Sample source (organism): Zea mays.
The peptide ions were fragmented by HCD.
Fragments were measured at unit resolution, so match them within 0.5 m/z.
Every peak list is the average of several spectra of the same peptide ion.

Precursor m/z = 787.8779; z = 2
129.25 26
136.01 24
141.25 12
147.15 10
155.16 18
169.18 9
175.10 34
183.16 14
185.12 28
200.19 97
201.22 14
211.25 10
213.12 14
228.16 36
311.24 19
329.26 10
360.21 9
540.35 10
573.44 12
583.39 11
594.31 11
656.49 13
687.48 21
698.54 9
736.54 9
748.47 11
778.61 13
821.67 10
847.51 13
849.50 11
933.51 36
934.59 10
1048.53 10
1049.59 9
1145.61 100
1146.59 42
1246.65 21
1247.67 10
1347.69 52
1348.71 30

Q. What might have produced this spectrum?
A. NITTPDFVFYSDR [near certain]

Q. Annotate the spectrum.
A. 175.10 (y1) | 540.35 (y4) | 687.48 (y5) | 933.51 (y7) | 1048.53 (y8) | 1145.61 (y9) | 573.44 (y9 2+) | 1246.65 (y10) | 1347.69 (y11) | 228.16 (b2) | 329.26 (b3) | 360.21 (y3-NH3) | 211.25 (b2-NH3) | 311.24 (b3-H2O) | 200.19 (a2) | 136.01 (imm. Y) | 934.59 (y7 M+1) | 1049.59 (y8 M+1) | 1146.59 (y9 M+1) | 1247.67 (y10 M+1) | 1348.71 (y11 M+1)